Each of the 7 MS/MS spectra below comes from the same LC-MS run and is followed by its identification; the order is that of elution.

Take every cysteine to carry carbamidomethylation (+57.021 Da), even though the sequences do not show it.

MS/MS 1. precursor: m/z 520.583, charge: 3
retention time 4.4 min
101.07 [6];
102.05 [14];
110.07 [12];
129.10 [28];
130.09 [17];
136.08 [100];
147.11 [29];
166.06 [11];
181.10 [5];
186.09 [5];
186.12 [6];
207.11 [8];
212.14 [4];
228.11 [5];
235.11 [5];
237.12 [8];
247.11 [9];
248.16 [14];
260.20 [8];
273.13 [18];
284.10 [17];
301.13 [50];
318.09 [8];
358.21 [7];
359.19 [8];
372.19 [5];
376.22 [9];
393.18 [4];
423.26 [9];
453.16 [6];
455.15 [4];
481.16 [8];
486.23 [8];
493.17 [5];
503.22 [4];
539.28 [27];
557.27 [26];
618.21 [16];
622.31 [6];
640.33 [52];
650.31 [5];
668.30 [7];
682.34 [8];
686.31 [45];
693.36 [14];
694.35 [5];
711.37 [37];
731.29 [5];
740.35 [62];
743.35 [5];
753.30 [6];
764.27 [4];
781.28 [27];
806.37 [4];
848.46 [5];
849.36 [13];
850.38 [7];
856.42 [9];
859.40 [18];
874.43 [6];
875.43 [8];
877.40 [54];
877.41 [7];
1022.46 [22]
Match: GKADGGAEYATYQTK
Probability: 99%
Next best: none
Identified fragments:
Imm-Q 101.07
Imm-E 102.05
y1-H2O 129.10
y1-NH3 130.09
Imm-Y 136.08
y1 147.11
int GGA 186.09
b2 186.12
b6-NH3++ 235.11
y2 248.16
y3-H2O 358.21
y3-NH3 359.19
b4 372.19
y3 376.22
int TYQ 393.18
b6 486.23
y4 539.28
b7 557.27
y5 640.33
b8-H2O 668.30
b8 686.31
y6-H2O 693.36
y6-NH3 694.35
y6 711.37
y14-NH3++ 743.35
y7-H2O 856.42
y7 874.43

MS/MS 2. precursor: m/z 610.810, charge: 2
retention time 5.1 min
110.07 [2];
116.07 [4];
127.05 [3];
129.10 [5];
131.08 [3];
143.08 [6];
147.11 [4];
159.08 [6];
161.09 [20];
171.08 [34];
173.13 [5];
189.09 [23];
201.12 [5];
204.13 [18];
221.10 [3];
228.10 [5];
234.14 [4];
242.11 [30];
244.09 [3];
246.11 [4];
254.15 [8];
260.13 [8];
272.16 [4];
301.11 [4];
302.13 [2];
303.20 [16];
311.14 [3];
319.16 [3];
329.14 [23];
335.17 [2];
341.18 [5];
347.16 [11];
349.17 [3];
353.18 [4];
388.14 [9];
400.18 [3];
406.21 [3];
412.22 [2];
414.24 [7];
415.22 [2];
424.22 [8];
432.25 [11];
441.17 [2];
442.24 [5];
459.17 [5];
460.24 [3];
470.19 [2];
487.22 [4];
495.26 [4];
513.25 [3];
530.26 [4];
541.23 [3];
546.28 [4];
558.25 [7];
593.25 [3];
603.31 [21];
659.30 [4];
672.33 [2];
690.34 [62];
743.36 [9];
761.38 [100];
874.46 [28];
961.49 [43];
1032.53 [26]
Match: TSASLASGNEVGK
Probability: 99%
Next best: none
Identified fragments:
y1-H2O 129.10
int SA-CO 131.08
y1 147.11
int SA 159.08
a2 161.09
b2-H2O 171.08
int SL-CO 173.13
b2 189.09
int SL 201.12
y2 204.13
int SAS-H2O 228.10
b3-H2O 242.11
int NE 244.09
int SAS 246.11
int ASL-H2O 254.15
b3 260.13
int ASL 272.16
int GNE 301.11
y3 303.20
a4 319.16
b4-H2O 329.14
b4 347.16
int SGNE 388.14
int GNEV 400.18
y4-H2O 414.24
y4-NH3 415.22
y4 432.25
b5 460.24
y5 546.28
y6 603.31
y7-H2O 672.33
y7 690.34
y8-H2O 743.36
y8 761.38
y9 874.46
y10 961.49
y11 1032.53

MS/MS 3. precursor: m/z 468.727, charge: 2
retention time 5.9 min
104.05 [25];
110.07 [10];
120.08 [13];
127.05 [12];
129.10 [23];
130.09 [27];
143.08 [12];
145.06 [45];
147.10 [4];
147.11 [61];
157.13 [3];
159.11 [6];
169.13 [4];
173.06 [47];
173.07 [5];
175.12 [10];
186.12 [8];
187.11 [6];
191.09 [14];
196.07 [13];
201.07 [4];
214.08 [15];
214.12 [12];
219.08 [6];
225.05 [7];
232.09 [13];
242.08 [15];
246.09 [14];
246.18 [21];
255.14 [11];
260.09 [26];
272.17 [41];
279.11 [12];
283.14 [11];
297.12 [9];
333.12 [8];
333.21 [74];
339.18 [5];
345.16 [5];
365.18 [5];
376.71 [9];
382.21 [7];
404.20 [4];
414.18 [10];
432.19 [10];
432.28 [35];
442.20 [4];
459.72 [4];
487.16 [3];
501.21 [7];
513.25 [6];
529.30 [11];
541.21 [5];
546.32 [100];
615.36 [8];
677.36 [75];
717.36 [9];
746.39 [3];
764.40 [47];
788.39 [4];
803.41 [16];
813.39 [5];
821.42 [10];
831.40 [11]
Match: DGSMNVSVK
Probability: 99%
Next best: none
Identified fragments:
Imm-M 104.05
y1-H2O 129.10
y1-NH3 130.09
a2 145.06
y1 147.11
int VS-CO 159.11
b2 173.06
int NV-CO 186.12
int VS 187.11
int SM-CO 191.09
int SM-H2O 201.07
int NV 214.12
int SM 219.08
a3 232.09
b3-H2O 242.08
int MN 246.09
y2 246.18
b3 260.09
int SMN 333.12
y3 333.21
y6++ 339.18
int MNV 345.16
int SMNV 432.19
y4 432.28
parent-H2O++ 459.72
b5-H2O 487.16
y5-NH3 529.30
y5 546.32
y6 677.36
y7-H2O 746.39
y7 764.40
y8-H2O 803.41
y8 821.42

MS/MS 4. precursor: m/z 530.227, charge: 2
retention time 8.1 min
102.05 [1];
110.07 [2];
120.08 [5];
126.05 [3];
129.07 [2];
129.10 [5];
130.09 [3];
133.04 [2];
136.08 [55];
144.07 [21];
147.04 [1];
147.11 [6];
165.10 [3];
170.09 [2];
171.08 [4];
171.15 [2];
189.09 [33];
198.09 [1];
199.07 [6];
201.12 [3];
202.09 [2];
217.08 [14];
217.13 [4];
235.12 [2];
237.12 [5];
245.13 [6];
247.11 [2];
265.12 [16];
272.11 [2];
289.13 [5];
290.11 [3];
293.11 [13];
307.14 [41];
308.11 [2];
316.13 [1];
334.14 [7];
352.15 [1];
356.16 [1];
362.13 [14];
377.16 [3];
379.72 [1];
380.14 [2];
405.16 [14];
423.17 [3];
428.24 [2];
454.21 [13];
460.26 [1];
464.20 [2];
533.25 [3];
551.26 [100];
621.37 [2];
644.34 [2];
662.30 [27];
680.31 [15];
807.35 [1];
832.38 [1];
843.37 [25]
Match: DTYEPFCK
Probability: 99%
Next best: none
Identified fragments:
Imm-E 102.05
Imm-F 120.08
y1-H2O 129.10
y1-NH3 130.09
Imm-C(cam) 133.04
Imm-Y 136.08
y1 147.11
a2 189.09
b2-H2O 199.07
b2 217.08
int PF-CO 217.13
int TY-CO 237.12
int PF 245.13
int TY-H2O 247.11
int TY 265.12
y2-H2O 289.13
y2-NH3 290.11
int YE 293.11
y2 307.14
int FC 308.11
a3 352.15
b3-H2O 362.13
b3 380.14
int PFC 405.16
y3 454.21
y7-NH3++ 464.20
y4 551.26
y5-H2O 662.30
y5 680.31
y6 843.37

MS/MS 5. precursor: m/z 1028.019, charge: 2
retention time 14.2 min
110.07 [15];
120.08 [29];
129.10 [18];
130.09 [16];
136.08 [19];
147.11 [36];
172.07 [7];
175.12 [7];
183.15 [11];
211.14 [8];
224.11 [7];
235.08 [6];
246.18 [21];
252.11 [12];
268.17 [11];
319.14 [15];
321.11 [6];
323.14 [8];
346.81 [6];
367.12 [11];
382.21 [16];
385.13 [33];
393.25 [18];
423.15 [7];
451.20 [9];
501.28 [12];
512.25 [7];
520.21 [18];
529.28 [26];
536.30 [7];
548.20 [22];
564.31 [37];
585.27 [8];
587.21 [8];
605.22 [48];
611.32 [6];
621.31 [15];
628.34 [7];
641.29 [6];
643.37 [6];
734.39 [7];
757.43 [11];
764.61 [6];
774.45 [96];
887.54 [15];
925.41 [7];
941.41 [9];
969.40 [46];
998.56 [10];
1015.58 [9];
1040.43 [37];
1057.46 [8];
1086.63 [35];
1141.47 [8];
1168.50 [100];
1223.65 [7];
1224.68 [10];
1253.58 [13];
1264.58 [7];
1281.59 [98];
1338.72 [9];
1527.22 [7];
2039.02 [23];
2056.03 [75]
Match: [Gln->pyro-Glu]-QASDYGINHAQLPLGNFVK
Probability: 99%
Next best: none
Identified fragments:
Imm-H 110.07
Imm-F 120.08
y1-H2O 129.10
y1-NH3 130.09
Imm-Y 136.08
y1 147.11
int GN 172.07
int LP-CO 183.15
int LP 211.14
int NH-CO 224.11
y2 246.18
int NH 252.11
int PLG 268.17
int NHA 323.14
b4-H2O 367.12
int PLGN 382.21
b4 385.13
y3 393.25
int SDYG 423.15
int NHAQ 451.20
a5 520.21
int PLGNF 529.28
b5 548.20
y5 564.31
b6-H2O 587.21
b6 605.22
int PLGNFV 628.34
b12++ 641.29
y7-NH3 757.43
y7 774.45
y8 887.54
a9 941.41
b9 969.40
y9-NH3 998.56
y9 1015.58
b10 1040.43
y10 1086.63
b11 1168.50
a12 1253.58
b12-NH3 1264.58
b12 1281.59

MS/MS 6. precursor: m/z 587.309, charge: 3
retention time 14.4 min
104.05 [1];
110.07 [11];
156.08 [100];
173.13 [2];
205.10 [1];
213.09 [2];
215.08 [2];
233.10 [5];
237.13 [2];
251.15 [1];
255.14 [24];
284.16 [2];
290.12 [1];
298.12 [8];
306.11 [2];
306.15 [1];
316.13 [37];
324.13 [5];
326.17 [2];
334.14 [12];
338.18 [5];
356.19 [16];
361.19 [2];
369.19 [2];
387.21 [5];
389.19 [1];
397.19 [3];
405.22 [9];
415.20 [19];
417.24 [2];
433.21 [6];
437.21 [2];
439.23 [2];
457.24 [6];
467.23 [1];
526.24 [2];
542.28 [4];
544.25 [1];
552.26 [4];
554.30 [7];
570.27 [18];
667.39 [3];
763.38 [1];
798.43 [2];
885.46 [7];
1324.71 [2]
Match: EGHLPDLLSMIHIER
Probability: 90%
Next best: none
Identified fragments:
Imm-M 104.05
Imm-H 110.07
b3 324.13
y3 417.24
b4 437.21
y4 554.30
y5 667.39
y6 798.43
y7 885.46

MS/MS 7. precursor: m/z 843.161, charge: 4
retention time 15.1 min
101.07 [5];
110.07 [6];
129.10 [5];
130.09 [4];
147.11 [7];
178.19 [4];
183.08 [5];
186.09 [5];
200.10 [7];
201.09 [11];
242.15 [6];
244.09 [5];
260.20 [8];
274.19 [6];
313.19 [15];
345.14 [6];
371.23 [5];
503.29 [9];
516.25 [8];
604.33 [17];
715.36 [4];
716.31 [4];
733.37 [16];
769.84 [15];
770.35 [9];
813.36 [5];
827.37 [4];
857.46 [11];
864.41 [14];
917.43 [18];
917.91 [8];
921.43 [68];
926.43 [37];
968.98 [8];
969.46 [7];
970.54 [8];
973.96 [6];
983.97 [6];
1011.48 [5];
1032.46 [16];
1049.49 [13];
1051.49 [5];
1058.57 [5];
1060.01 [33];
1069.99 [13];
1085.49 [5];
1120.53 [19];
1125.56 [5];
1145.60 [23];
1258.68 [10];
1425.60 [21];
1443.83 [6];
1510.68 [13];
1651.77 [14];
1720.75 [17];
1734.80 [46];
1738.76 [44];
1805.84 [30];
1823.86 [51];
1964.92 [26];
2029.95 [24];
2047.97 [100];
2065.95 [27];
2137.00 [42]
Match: EALPGPHYYTWGDHGGIITAIAQGMETNELK
Probability: 99%
Next best: none
Identified fragments:
Imm-Q 101.07
Imm-H 110.07
y1-H2O 129.10
y1-NH3 130.09
y1 147.11
b2-H2O 183.08
int QG 186.09
int AQ 200.10
b2 201.09
int NE 244.09
y2 260.20
int IAQ 313.19
y3-H2O 371.23
y4 503.29
y9-H2O++ 516.25
y5 604.33
y6-H2O 715.36
y6 733.37
y7 864.41
b17-H2O++ 917.43
y8 921.43
b17++ 926.43
b18-H2O++ 973.96
y9-NH3 1032.46
y9 1049.49
b20-H2O++ 1060.01
y10 1120.53
b21++ 1125.56
b16-H2O 1720.75
b16 1738.76
b18 1964.92
b19-H2O 2047.97
b19 2065.95
b20 2137.00

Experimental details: Digestion: trypsin. Analysis was carried out on Orbitrap Fusion Lumos.